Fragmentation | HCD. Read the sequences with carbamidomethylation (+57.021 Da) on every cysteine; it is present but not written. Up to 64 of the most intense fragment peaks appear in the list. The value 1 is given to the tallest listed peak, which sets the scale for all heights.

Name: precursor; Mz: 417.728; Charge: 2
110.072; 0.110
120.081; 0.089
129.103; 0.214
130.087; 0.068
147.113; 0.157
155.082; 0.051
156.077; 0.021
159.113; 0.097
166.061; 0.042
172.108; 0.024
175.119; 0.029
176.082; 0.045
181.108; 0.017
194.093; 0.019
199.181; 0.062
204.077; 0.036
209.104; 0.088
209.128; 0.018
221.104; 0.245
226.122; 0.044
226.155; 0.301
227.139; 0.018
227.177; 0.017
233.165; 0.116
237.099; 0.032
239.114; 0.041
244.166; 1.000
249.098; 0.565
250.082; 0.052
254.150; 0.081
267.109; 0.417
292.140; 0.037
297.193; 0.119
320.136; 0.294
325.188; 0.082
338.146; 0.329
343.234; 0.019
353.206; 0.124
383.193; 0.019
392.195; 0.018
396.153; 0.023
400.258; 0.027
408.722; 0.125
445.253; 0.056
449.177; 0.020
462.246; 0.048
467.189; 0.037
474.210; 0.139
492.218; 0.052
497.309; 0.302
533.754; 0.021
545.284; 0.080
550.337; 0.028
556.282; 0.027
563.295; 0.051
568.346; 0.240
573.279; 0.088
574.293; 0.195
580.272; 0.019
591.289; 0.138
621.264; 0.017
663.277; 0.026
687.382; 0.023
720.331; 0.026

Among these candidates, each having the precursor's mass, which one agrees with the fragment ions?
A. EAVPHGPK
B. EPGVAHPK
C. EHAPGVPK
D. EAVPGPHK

Candidate C. b and y ions matched to peaks: 4 for A, 5 for B, 11 for C and 2 for D.

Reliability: 99%
Fragment annotation:
* 110.072 = immonium H
* 129.103 = y1-H2O
* 130.087 = y1-NH3
* 147.113 = y1
* 155.082 = internal PG
* 181.108 = internal HA-CO
* 209.104 = internal HA
* 226.155 = y2-H2O
* 227.139 = y2-NH3
* 239.114 = a2
* 244.166 = y2
* 249.098 = b2-H2O
* 254.150 = internal PGV
* 267.109 = b2
* 320.136 = b3-H2O
* 325.188 = internal APGV
* 338.146 = b3
* 343.234 = y3
* 353.206 = y7++
* 400.258 = y4
* 408.722 = prec-H2O++
* 474.210 = b5-H2O
* 492.218 = b5
* 497.309 = y5
* 563.295 = a6
* 568.346 = y6
* 573.279 = b6-H2O
* 591.289 = b6